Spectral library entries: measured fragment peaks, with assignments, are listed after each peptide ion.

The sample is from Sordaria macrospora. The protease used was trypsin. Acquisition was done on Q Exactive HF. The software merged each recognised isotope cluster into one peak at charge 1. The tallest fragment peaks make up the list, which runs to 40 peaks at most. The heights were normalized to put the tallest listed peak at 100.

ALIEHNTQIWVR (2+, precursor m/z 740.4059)
110.072  18 imm(H);
120.081  13;
129.103  6;
157.134  21 a2;
175.119  22 y1;
185.129  32 b2;
233.165  20;
243.134  7 int IE;
248.161  7;
249.098  6 int EH-H2O;
252.109  6 int HN;
261.160  15;
267.109  8 int EH;
274.188  6 y2;
298.212  13 b3;
376.219  6;
460.268  20 y3;
489.303  12;
518.279  10 y8-H2O²⁺;
518.773  8 y8-NH3²⁺;
536.321  7 a5;
564.317  7 b5;
573.353  8 y4;
591.803  7 y9²⁺;
592.317  5;
701.410  10 y5;
731.404  6 p-H2O²⁺;
731.899  10 p-NH3²⁺;
802.460  27 y6;
832.462  11;
899.479  6 y7-NH3;
916.502  58 y7;
1053.560  100 y8;
1164.593  17 y9-H2O;
1182.604  40 y9;
1217.630  6;
1278.668  7 y10-NH3;
1295.691  30 y10;
1419.787  7;
1479.808  70 p
Match probability: 99%

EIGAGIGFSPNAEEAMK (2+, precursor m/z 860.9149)
129.103  6 y1-H2O;
136.076  5;
143.118  9;
147.113  6 y1;
186.087  7 int NA;
197.129  11;
215.139  24 a2;
225.124  11 b2-H2O;
243.135  7 b2;
254.150  9;
271.177  11;
282.144  19 b3-H2O;
299.172  9 int IGAG;
300.155  13 b3;
315.130  9 int NAE;
325.188  11;
349.192  7 y3;
353.182  23 b4-H2O;
382.209  8;
400.220  10 a5;
410.204  36 b5-H2O;
412.183  6 int PNAE;
428.214  17 b5;
478.233  12 y4;
495.295  7;
496.279  6;
513.308  9;
523.291  6 b6-H2O;
541.219  6;
580.313  7 b7-H2O;
607.277  7 y5;
612.262  7 int PNAEEA;
678.315  8 y6;
889.410  55 y8;
976.442  43 y9;
1123.508  22 y10;
1180.531  100 y11;
1293.621  11 y12;
1350.641  21 y13;
1478.705  5 y15
Match probability: 99%

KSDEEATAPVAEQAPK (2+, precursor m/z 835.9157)
129.103  16 y1-H2O;
147.113  5 y1;
226.155  7 y2-H2O;
244.166  39 y2;
315.203  10 y3;
329.146  3 int AEQ;
331.162  7 b3;
341.218  4;
397.212  3;
426.237  3 y4-NH3;
442.193  3 b4-H2O;
443.261  7 y4;
525.269  4 int PVAEQ;
571.233  3 b5-H2O;
572.310  4 y5;
589.248  5 b5;
596.307  9 int PVAEQA;
643.349  6;
660.285  8 b6;
667.339  3;
743.316  5 b7-H2O;
761.332  6 b7;
814.358  8 b8-H2O;
832.371  20 b8;
839.464  34 y8;
910.501  14 y9;
929.420  4 b9;
1011.548  17 y10;
1028.491  8 b10;
1082.583  14 y11;
1099.530  7 b11;
1211.626  7 y12;
1228.570  6 b12;
1340.671  4 y13;
1356.631  3 b13;
1409.653  3 b14-H2O;
1427.666  12 b14;
1542.736  8 y15;
1652.815  13;
1670.825  100 p
Match probability: 99%